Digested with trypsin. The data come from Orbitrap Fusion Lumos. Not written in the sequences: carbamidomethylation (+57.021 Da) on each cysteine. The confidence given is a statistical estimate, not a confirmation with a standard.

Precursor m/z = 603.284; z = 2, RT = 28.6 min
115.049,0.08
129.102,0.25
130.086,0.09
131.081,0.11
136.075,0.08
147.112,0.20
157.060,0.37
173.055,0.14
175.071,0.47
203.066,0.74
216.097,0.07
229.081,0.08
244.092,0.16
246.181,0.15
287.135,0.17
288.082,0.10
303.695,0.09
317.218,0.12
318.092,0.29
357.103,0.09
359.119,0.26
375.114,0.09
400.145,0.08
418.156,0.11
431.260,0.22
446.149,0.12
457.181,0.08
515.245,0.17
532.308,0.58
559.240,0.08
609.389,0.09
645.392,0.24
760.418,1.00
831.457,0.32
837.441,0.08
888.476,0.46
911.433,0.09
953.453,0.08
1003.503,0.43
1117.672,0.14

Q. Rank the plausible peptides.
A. {"SDDGADITNAVK": "confident, 99%"}

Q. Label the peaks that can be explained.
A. 129.10 -> y1-H2O | 130.09 -> y1-NH3 | 147.11 -> y1 | 173.06 -> int. DG | 175.07 -> a2 | 203.07 -> b2 | 216.10 -> int. TN | 244.09 -> int. DGA | 246.18 -> y2 | 287.14 -> int. TNA | 288.08 -> int. DDG | 317.22 -> y3 | 318.09 -> b3 | 357.10 -> b4-H2O | 359.12 -> int. DDGA | 375.11 -> b4 | 418.16 -> a5 | 431.26 -> y4 | 446.15 -> b5 | 532.31 -> y5 | 645.39 -> y6 | 760.42 -> y7 | 831.46 -> y8 | 888.48 -> y9 | 1003.50 -> y10